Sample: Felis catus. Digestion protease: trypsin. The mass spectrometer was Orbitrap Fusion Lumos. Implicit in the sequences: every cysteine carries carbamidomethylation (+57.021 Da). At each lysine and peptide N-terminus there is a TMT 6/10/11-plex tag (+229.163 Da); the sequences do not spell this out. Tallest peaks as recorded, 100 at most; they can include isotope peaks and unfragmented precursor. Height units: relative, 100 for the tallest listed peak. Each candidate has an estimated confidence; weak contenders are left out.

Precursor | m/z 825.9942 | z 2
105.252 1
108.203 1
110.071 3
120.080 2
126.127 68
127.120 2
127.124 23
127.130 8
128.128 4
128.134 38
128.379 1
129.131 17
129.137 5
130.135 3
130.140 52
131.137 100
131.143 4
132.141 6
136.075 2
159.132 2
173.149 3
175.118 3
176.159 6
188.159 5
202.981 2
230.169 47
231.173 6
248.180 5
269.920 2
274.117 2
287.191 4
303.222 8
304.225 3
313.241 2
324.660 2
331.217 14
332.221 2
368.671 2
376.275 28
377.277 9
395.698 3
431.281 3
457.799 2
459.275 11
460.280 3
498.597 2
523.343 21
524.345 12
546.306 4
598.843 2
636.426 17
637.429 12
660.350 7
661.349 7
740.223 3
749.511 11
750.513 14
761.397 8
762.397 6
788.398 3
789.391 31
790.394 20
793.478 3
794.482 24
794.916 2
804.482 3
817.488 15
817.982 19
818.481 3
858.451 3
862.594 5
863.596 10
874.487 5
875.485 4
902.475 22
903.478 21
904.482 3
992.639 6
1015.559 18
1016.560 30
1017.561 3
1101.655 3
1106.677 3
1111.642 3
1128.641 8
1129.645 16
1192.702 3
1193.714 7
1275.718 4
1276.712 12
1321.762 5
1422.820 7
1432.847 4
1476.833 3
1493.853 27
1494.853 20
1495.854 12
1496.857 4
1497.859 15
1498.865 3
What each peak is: 120.080: imm. F; 126.127: reporter ion; 127.120: reporter ion; 127.124: reporter ion; 127.130: reporter ion; 128.128: reporter ion; 128.134: reporter ion; 129.131: reporter ion; 129.137: reporter ion; 130.135: reporter ion; 130.140: reporter ion; 131.137: reporter ion; 131.143: reporter ion; 132.141: reporter ion isotope; 230.169: cleaved tag; 231.173: cleaved tag isotope; 303.222: a1; 304.225: a1 isotope; 331.217: b1; 332.221: b1 isotope; 376.275: y1; 377.277: y1 isotope; 431.281: a2; 459.275: b2; 460.280: b2 isotope; 523.343: y2; 524.345: y2 isotope; 546.306: b3; 636.426: y3; 637.429: y3 isotope; 660.350: b4; 749.511: y4; 761.397: a5; 762.397: a5 isotope; 789.391: b5; 790.394: b5 isotope; 862.594: y5; 902.475: b6; 903.478: b6 isotope; 904.482: b6 2nd isotope; 1015.559: b7; 1128.641: b8; 1192.702: y8; 1275.718: b9
Best hit: TQSNEILLFK
Certainty: 99%
PTMs: only the fixed ones; Elemental formula: C70[13C]8H129N15[15N]2O21; Monoisotopic mass: 1649.9758 Da; Share of listed intensity explained: 66%; Bonds covered: 9 of 9; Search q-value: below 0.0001; Species: Felis catus; Residues whose order the peaks leave open: none